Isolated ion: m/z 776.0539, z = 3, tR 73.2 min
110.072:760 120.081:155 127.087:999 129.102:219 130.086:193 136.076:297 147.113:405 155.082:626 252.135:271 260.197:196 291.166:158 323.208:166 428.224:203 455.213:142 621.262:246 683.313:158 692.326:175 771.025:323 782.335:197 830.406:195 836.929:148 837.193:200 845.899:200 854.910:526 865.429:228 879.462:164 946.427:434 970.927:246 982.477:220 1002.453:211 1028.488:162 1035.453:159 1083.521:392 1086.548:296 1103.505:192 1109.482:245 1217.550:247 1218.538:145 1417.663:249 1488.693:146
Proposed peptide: GPPVSSLSLASLNTGDSESVHSGK
Certainty: 90%
PTMs: none
Calculated monoisotopic mass: 2325.1448 Da
Precursor mass error: -2.1 ppm
Share of listed intensity explained: 49%
Bond coverage: 11 of 23
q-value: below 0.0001
Measured neutral mass: 2325.140 Da
Peaks accounted for: 110.072 immonium H; 127.087 a2; 129.102 y1-H2O; 130.086 y1-NH3; 147.113 y1; 155.082 b2; 252.135 b3; 291.166 y3; 428.224 y4; 830.406 y8; 1002.453 y10; 1086.548 y22 2+; 1103.505 y11; 1217.550 y12; 1417.663 y14; 1488.693 y15

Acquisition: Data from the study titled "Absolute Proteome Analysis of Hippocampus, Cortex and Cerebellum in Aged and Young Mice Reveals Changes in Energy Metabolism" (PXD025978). The sample was taken from Mus musculus. Recorded for this sample: strain: C57BL/10J; extract: SDS lysate, MED FASP LysC and trypsin digest. Protein digestion was performed with trypsin. Acquired on Q Exactive HF with HCD.